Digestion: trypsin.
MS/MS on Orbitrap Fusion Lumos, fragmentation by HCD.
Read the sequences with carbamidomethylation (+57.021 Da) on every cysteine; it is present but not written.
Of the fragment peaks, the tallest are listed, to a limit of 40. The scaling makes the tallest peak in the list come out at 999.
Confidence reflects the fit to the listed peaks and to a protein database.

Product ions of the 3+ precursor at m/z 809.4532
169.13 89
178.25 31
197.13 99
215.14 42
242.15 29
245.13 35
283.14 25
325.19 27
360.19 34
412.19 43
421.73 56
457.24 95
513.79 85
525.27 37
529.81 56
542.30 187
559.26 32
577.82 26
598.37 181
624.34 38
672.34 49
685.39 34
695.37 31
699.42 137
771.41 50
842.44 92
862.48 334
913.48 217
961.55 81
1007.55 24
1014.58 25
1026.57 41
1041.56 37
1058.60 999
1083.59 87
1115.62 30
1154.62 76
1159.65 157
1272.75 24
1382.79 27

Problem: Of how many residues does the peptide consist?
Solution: It contains 23 residues.

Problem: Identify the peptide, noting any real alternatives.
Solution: FPNAELVAALGALTPVYTPLNVR - probable, 95%

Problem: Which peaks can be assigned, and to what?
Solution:
598.37 y5
699.42 y6
862.48 y7
961.55 y8
1058.60 y9
529.81 y9²⁺
1159.65 y10
245.13 b2
559.26 b5
672.34 b6
771.41 b7
842.44 b8
913.48 b9
1026.57 b10
1083.59 b11
1154.62 b12
1382.79 y13-H2O
169.13 PV-CO internal
197.13 PV internal
215.14 LT internal
242.15 VAA internal
283.14 PNA internal
325.19 PLN internal
360.19 PVY internal
412.19 PNAE internal
525.27 PNAEL internal
624.34 PNAELV internal